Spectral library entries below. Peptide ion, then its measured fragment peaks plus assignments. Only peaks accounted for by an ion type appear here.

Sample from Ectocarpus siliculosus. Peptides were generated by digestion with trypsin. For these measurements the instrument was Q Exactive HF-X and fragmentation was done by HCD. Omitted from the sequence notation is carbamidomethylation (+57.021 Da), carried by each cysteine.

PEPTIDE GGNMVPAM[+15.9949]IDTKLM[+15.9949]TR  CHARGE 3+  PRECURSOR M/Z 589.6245
(175.119, 161)[y1]  (229.093, 534)[b3]  (316.133, 236)[int. PAM[+15.9949]]  (360.133, 198)[b4]
(442.174, 112)[b5-NH3]  (459.201, 84)[b5]  (536.286, 93)[y4]  (538.793, 117)[y9-CH4SO(2+)]
(570.791, 130)[y9(2+)]  (571.289, 137)[y9(2+) M+1]  (574.311, 126)[y10-CH4SO(2+)]  (606.310, 151)[y10(2+)]
(622.837, 826)[y11-CH4SO(2+)]  (645.829, 70)[y11-H2O(2+)]  (654.836, 1000)[y11(2+)]  (672.372, 142)[y12-CH4SO(2+)]
(704.369, 177)[y12(2+)]  (765.431, 163)[y6]  (816.457, 84)[y7-CH4SO]  (880.451, 177)[y7]
(929.546, 77)[y8-CH4SO]  (993.541, 117)[y8]
Probability: 0.99